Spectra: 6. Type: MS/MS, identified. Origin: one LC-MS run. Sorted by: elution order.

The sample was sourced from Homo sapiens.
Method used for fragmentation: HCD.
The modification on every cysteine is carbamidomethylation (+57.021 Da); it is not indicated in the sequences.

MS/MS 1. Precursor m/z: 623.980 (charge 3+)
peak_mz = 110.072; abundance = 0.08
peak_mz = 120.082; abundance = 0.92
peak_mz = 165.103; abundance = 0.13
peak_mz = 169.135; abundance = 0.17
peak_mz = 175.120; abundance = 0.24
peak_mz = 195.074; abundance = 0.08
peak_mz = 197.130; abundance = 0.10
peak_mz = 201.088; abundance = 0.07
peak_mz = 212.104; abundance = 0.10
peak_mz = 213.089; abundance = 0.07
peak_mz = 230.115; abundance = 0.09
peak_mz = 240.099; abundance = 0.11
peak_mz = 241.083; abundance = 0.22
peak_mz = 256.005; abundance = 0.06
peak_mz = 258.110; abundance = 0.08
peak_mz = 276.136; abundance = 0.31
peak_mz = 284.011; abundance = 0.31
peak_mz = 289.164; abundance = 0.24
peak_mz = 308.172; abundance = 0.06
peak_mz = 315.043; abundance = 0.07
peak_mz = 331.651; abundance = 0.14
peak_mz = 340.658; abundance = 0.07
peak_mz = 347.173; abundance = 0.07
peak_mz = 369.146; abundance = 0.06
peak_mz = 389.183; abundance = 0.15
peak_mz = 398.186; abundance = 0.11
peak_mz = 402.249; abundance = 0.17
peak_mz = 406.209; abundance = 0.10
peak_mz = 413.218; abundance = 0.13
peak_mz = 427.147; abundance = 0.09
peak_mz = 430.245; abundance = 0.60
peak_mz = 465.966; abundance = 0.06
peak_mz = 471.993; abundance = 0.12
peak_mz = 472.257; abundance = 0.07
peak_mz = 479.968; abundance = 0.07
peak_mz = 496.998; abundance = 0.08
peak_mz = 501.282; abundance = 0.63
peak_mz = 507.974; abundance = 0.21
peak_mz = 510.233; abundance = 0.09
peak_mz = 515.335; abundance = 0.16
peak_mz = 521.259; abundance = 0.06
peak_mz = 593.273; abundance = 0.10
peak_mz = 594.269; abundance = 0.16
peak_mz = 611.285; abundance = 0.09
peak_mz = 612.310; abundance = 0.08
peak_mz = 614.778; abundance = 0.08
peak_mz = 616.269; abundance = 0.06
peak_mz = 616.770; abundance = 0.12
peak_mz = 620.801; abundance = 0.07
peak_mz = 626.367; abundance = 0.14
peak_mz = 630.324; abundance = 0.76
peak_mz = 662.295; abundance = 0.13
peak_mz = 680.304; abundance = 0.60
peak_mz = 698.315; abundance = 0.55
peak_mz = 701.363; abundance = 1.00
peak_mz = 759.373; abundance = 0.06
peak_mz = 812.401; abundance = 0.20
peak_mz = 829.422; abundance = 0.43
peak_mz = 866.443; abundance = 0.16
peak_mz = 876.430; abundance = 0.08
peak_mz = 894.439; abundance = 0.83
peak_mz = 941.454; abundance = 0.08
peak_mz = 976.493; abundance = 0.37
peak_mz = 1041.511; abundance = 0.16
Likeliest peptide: HGLSDTSPVFQAEAPSAR
Probability correct: 0.99
Lower-ranked matches: none close
Chemical formula: C80H124N24O28 | Protein match: PPP2R1A-PPP2R2A-interacting phosphatase regulator 1 (PABIR1, Q96E09) | Measured neutral mass: 1868.918 Da | Order not fixed by the main ion series: H1-L3, S4-D5, P15-A17
Ion assignments: 175.12 y1; 430.25 y4; 501.28 y5; 630.32 y6; 701.36 y7; 829.42 y8; 976.49 y9; 308.17 b3; 510.23 b5; 611.29 b6; 698.32 b7; 398.19 b8++; 894.44 b9; 1041.51 b10; 521.26 b10++; 620.80 b12++; 413.22 y4-NH3; 612.31 y6-H2O; 812.40 y8-NH3; 406.21 y8-H2O++; 593.27 b6-H2O; 680.30 b7-H2O; 340.66 b7-H2O++; 389.18 b8-H2O++; 876.43 b9-H2O; 866.44 a9; 169.14 PV-CO internal; 197.13 PV internal; 201.09 AE internal; 276.14 FQ internal; 347.17 FQA internal; 472.26 PVFQ internal; 110.07 immonium H; 120.08 immonium F

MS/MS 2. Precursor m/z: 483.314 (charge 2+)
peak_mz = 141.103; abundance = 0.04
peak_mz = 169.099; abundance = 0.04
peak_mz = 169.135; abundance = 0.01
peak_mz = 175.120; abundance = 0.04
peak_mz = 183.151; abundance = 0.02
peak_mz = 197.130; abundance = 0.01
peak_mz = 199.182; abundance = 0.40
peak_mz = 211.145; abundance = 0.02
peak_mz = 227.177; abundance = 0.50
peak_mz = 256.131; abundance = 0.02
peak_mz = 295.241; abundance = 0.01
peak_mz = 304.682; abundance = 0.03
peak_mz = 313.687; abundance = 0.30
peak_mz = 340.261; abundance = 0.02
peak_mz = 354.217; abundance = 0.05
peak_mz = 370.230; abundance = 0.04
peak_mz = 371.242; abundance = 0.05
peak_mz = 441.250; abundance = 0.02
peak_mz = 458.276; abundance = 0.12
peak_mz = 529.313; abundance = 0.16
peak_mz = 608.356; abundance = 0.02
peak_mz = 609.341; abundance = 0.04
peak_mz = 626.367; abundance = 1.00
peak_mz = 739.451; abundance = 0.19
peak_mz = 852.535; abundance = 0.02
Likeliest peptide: LLLPASPVR
Probability correct: 0.99
Lower-ranked matches: none close
Chemical formula: C45H80N12O11 | Protein match: PPP2R1A-PPP2R2A-interacting phosphatase regulator 1 (PABIR1, Q96E09) | Measured neutral mass: 964.613 Da | Order not fixed by the main ion series: P7-V8
Ion assignments: 175.12 y1; 371.24 y3; 458.28 y4; 529.31 y5; 626.37 y6; 313.69 y6++; 739.45 y7; 370.23 y7++; 852.54 y8; 227.18 b2; 340.26 b3; 354.22 y3-NH3; 441.25 y4-NH3; 608.36 y6-H2O; 609.34 y6-NH3; 304.68 y6-H2O++; 199.18 a2; 141.10 PA-CO internal; 169.10 PA internal; 169.14 PV-CO internal; 183.15 LP-CO internal; 197.13 PV internal; 211.15 LP internal; 256.13 PAS internal

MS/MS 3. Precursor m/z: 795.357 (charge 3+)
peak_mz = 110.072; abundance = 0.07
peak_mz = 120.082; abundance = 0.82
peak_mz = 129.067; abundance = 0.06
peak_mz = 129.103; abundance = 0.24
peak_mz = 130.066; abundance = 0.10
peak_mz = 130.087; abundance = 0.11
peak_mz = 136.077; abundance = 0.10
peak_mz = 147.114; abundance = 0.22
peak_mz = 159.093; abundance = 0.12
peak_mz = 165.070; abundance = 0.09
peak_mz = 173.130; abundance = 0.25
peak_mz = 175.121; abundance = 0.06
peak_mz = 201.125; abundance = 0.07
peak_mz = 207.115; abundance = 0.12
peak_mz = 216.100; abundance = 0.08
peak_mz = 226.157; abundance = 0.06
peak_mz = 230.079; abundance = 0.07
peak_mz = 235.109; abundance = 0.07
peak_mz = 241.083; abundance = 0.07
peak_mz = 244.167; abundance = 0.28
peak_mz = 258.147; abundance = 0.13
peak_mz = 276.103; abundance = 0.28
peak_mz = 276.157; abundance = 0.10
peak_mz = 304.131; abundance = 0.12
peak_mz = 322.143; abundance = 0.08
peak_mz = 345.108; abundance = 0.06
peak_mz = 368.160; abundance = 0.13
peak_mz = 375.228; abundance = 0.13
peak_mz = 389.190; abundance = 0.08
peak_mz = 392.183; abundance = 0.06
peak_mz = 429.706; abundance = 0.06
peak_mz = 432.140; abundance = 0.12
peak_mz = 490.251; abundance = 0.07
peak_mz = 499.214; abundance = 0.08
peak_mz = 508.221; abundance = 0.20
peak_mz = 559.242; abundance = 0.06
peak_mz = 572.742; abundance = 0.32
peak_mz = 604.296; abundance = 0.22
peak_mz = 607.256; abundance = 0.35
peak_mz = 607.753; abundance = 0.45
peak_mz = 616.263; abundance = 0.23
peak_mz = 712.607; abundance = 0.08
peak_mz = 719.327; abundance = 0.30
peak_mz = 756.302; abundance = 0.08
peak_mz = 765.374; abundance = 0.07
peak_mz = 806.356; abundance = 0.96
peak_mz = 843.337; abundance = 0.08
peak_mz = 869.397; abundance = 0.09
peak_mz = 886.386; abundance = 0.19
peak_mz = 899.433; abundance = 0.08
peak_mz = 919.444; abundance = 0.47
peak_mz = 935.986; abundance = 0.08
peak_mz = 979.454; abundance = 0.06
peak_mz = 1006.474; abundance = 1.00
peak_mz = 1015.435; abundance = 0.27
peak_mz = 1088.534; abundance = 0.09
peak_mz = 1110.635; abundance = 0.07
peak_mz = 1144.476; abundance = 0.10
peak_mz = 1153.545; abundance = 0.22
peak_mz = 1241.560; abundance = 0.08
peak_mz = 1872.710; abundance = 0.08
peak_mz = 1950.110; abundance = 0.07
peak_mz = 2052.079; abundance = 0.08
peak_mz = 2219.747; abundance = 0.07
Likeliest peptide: M[Oxidation]QISHSWEESFSLSDNDVEK
Probability correct: 0.99
Lower-ranked matches: none close
Chemical formula: C101H150N26O39S | Protein match: PPP2R1A-PPP2R2A-interacting phosphatase regulator 1 (PABIR1, Q96E09) | Measured neutral mass: 2383.049 Da | Order not fixed by the main ion series: M1-Q2, S4-W7
Ion assignments: 147.11 y1; 276.16 y2; 375.23 y3; 490.25 y4; 604.30 y5; 719.33 y6; 806.36 y7; 919.44 y8; 1006.47 y9; 1153.55 y10; 276.10 b2; 389.19 b3; 886.39 b7; 1015.44 b8; 508.22 b8++; 1144.48 b9; 572.74 b9++; 616.26 b10++; 129.10 y1-H2O; 130.09 y1-NH3; 258.15 y2-H2O; 130.07 y2-NH3++; 499.21 b8-H2O++; 607.26 b10-H2O++; 607.75 b10-NH3++; 173.13 IS-CO internal; 201.13 IS internal; 207.12 SF-CO internal; 230.08 DN internal; 235.11 SF internal; 304.13 SFS-H2O internal; 322.14 SFS internal; 345.11 DND internal; 432.14 SDND internal; 110.07 immonium H; 120.08 immonium F; 159.09 immonium W

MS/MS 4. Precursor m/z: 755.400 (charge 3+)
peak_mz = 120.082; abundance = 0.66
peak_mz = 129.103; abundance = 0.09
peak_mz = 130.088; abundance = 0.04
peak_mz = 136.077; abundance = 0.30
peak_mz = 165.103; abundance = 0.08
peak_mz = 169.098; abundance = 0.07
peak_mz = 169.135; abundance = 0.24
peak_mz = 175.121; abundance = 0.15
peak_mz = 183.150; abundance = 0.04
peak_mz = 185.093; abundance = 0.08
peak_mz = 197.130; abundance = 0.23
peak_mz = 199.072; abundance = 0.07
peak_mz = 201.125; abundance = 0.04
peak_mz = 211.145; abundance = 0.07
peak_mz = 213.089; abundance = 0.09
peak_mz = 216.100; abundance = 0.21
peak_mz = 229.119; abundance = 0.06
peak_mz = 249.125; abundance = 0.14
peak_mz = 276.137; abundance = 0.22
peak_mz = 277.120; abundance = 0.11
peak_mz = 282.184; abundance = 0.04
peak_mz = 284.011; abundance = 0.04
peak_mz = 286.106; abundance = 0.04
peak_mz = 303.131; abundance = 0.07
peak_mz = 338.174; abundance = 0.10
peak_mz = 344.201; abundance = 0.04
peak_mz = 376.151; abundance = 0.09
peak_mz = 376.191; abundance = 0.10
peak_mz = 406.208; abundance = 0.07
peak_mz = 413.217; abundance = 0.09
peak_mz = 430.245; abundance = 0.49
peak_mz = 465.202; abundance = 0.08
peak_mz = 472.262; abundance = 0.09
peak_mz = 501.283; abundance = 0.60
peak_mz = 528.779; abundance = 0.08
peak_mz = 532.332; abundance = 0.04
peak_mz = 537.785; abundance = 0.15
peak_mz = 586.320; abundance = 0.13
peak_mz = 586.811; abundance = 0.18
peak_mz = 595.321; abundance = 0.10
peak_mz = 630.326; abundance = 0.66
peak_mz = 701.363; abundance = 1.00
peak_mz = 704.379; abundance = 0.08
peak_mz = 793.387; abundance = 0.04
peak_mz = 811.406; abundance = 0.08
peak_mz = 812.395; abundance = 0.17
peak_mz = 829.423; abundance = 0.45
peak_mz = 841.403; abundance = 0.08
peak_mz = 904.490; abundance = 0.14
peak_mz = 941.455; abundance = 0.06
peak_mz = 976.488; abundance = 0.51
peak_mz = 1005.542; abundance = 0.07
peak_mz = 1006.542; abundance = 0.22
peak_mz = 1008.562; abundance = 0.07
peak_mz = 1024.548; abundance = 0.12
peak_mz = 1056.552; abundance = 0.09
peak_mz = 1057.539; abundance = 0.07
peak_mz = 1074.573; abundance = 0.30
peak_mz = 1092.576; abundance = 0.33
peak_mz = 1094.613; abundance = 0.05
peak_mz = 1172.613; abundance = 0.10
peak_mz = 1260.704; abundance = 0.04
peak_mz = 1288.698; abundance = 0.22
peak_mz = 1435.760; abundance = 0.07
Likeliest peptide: APLIHGLSDTSPVFQAEAPSAR
Probability correct: 0.99
Lower-ranked matches: none close
Chemical formula: C100H158N28O32 | Protein match: PPP2R1A-PPP2R2A-interacting phosphatase regulator 1 (PABIR1, Q96E09) | Measured neutral mass: 2263.178 Da | Order not fixed by the main ion series: A1-P2, I4-H5, G6-D9, P19-A21
Ion assignments: 175.12 y1; 430.25 y4; 501.28 y5; 630.33 y6; 701.36 y7; 829.42 y8; 976.49 y9; 1172.61 y11; 586.81 y11++; 169.10 b2; 282.18 b3; 532.33 b5; 904.49 b9; 1005.54 b10; 1092.58 b11; 595.32 b12++; 1288.70 b13; 1435.76 b14; 413.22 y4-NH3; 811.41 y8-H2O; 812.40 y8-NH3; 406.21 y8-H2O++; 1074.57 b11-H2O; 537.79 b11-H2O++; 586.32 b12-H2O++; 1260.70 a13; 169.14 PV-CO internal; 183.15 PL-CO internal; 185.09 SP internal; 197.13 PV internal; 201.13 LS internal; 211.15 PL internal; 276.14 FQ internal; 344.20 PVF internal; 472.26 PVFQ internal; 120.08 immonium F

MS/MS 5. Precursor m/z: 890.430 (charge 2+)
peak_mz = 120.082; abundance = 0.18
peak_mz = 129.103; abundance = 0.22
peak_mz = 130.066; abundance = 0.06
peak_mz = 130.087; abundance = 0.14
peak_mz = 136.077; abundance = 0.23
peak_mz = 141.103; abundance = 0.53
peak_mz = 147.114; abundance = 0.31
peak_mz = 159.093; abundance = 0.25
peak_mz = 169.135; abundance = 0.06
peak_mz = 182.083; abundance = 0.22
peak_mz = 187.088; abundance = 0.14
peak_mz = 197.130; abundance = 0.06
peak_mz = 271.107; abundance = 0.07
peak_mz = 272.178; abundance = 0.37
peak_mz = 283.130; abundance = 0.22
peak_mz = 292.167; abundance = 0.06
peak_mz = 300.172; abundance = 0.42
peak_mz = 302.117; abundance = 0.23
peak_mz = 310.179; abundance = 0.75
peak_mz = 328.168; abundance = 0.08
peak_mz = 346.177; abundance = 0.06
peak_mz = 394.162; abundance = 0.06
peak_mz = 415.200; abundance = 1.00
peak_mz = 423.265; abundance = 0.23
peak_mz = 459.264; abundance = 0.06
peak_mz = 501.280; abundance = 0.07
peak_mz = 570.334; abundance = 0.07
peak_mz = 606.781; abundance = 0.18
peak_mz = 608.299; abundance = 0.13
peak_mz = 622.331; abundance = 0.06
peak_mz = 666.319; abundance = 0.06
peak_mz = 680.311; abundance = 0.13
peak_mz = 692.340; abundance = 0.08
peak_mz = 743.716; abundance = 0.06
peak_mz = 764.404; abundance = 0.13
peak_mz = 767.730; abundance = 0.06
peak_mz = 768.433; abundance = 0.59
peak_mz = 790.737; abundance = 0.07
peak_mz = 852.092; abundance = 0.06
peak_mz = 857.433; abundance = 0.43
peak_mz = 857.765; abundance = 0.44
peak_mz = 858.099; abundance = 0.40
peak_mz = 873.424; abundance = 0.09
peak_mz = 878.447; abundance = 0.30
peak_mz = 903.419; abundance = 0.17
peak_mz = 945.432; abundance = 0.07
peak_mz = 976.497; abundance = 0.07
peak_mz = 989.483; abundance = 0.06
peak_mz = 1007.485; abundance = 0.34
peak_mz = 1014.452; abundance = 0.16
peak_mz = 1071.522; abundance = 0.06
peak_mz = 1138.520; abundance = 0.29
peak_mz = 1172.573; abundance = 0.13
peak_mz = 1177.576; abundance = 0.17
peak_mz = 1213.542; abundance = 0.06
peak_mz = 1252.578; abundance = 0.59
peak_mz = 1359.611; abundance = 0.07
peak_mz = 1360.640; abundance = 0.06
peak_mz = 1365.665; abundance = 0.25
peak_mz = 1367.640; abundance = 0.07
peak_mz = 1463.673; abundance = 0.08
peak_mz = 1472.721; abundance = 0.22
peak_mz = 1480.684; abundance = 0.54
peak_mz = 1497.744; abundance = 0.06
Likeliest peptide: IWDLNMENRPVETY
Probability correct: 0.99
Lower-ranked matches: none close
Chemical formula: C79H118N20O25S | Protein match: Serine/threonine-protein phosphatase 2A 55 kDa regulatory subunit B alpha isoform (PPP2R2A, P63151) | Measured neutral mass: 1778.845 Da | Order not fixed by the main ion series: I1-W2, P10-E12
Ion assignments: 182.08 y1; 283.13 y2; 608.30 y5; 764.40 y6; 878.45 y7; 1007.49 y8; 1138.52 y9; 1252.58 y10; 1365.67 y11; 1480.68 y12; 300.17 b2; 415.20 b3; 1172.57 b9; 1497.74 b12; 394.16 y3-H2O; 989.48 y8-H2O; 1463.67 y12-NH3; 272.18 a2; 169.14 PV-CO internal; 197.13 PV internal; 302.12 WD internal; 136.08 immonium Y; 159.09 immonium W

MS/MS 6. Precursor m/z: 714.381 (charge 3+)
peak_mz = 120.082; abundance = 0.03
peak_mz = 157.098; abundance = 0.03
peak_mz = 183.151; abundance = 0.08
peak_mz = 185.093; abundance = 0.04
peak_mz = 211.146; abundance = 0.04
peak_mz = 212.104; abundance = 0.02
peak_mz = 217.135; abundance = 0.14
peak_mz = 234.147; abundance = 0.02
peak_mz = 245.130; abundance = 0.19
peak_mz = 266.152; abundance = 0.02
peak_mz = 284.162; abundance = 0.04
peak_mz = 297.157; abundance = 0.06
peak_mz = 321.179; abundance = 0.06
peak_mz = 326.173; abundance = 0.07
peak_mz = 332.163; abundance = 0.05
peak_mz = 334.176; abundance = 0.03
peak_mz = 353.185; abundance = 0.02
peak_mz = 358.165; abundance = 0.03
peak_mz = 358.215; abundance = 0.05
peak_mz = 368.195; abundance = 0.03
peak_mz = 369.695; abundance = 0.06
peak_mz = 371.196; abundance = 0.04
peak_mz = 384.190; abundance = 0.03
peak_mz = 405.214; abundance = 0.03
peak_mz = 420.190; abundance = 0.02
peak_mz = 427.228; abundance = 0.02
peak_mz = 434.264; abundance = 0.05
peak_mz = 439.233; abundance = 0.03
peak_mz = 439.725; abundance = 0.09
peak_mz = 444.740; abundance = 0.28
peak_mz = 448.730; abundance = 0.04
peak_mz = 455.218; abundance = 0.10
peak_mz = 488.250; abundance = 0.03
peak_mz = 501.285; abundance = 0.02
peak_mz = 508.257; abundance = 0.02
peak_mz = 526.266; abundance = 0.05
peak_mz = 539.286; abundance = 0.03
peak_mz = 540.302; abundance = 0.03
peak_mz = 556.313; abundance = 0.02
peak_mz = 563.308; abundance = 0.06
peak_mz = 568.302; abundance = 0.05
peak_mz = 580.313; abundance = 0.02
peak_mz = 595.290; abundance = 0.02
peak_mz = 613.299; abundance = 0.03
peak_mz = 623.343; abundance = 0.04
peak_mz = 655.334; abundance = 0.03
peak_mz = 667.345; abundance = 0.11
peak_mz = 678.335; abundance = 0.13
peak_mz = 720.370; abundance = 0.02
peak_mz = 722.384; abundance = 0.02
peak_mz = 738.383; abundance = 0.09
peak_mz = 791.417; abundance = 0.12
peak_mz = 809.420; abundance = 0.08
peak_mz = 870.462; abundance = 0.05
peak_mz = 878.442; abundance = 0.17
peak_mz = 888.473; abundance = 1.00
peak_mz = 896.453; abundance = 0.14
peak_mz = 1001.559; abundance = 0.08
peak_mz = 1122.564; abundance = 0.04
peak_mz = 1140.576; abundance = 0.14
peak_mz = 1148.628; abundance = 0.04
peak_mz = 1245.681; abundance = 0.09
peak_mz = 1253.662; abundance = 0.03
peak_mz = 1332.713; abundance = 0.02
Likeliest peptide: SPVSPAQAASPFIPLDELSSK
Probability correct: 0.98
Lower-ranked matches: none close
Chemical formula: C96H153N23O32 | Protein match: PPP2R1A-PPP2R2A-interacting phosphatase regulator 1 (PABIR1, Q96E09) | Measured neutral mass: 2140.121 Da | Order not fixed by the main ion series: S1-P2, P5-A6, S20-K21
Ion assignments: 234.15 y2; 321.18 y3; 434.26 y4; 563.31 y5; 678.34 y6; 791.42 y7; 888.47 y8; 444.74 y8++; 1001.56 y9; 501.29 y9++; 1148.63 y10; 1245.68 y11; 623.34 y11++; 1332.71 y12; 185.09 b2; 284.16 b3; 371.20 b4; 539.29 b6; 667.35 b7; 738.38 b8; 809.42 b9; 896.45 b10; 1140.58 b12; 1253.66 b13; 870.46 y8-H2O; 266.15 b3-H2O; 353.19 b4-H2O; 720.37 b8-H2O; 878.44 b10-H2O; 1122.56 b12-H2O; 157.10 a2; 183.15 IP-CO internal; 211.15 IP internal; 217.14 PF-CO internal; 245.13 PF internal; 297.16 PAQ internal; 326.17 PLD internal; 332.16 SPF internal; 358.17 LDE internal; 358.22 PFI internal; 368.20 PAQA internal; 384.19 SPAQ internal; 439.23 PAQAA internal; 455.22 PLDE internal; 526.27 PAQAAS internal; 568.30 PLDEL internal; 580.31 PVSPAQ internal; 655.33 PLDELS internal; 120.08 immonium F